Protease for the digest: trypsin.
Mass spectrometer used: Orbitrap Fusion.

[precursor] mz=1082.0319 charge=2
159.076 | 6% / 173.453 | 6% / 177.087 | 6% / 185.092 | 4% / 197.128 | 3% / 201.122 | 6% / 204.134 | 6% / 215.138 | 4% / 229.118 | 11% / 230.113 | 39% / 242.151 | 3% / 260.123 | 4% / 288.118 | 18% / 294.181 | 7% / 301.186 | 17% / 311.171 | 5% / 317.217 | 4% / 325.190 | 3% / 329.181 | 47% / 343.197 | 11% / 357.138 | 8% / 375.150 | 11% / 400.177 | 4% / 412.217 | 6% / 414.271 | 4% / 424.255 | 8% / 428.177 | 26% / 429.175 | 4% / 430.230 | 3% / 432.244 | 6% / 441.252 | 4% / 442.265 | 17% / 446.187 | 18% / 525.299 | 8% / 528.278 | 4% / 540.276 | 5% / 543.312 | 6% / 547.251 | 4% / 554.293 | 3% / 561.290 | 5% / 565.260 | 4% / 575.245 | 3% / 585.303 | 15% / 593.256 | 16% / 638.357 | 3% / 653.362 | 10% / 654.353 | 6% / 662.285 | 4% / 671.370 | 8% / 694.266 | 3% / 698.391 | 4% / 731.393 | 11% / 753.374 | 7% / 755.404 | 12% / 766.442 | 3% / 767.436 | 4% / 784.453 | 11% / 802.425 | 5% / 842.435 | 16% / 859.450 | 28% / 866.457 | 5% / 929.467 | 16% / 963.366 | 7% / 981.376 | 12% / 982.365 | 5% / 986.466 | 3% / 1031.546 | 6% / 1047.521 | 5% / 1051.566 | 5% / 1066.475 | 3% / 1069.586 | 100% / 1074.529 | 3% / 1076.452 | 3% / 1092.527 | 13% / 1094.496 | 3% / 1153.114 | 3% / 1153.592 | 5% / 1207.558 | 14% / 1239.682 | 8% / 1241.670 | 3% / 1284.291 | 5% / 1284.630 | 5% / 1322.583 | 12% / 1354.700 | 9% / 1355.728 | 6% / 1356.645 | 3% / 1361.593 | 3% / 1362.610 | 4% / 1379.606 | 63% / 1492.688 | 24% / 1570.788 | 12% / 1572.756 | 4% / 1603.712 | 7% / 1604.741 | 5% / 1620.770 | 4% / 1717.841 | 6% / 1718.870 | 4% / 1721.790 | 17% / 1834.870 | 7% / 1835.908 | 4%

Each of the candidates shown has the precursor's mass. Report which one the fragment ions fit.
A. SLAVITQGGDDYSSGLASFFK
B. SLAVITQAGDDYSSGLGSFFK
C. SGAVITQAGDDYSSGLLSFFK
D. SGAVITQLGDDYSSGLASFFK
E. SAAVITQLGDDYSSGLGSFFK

Choose E, SAAVITQLGDDYSSGLGSFFK. Count the b and y ions that match: 4 for A, 14 for B, 3 for C, 3 for D and 22 for E.

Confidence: 0.99
Assignments: 294.181 [y2], 441.252 [y3], 528.278 [y4], 585.303 [y5], 698.391 [y6], 755.404 [y7], 842.435 [y8], 929.467 [y9], 1092.527 [y10], 1207.558 [y11], 1322.583 [y12], 1379.606 [y13], 1492.688 [y14], 1721.790 [y16], 1834.870 [y17], 159.076 [b2], 230.113 [b3], 329.181 [b4], 442.265 [b5], 543.312 [b6], 671.370 [b7], 784.453 [b8], 1074.529 [y10-H2O], 1361.593 [y13-H2O], 1603.712 [y15-NH3], 311.171 [b4-H2O], 424.255 [b5-H2O], 525.299 [b6-H2O], 653.362 [b7-H2O], 766.442 [b8-H2O], 767.436 [b8-NH3], 301.186 [a4], 414.271 [a5], 197.128 [internal-IT-H2O], 215.138 [internal-IT], 242.151 [internal-QL], 343.197 [internal-ITQ]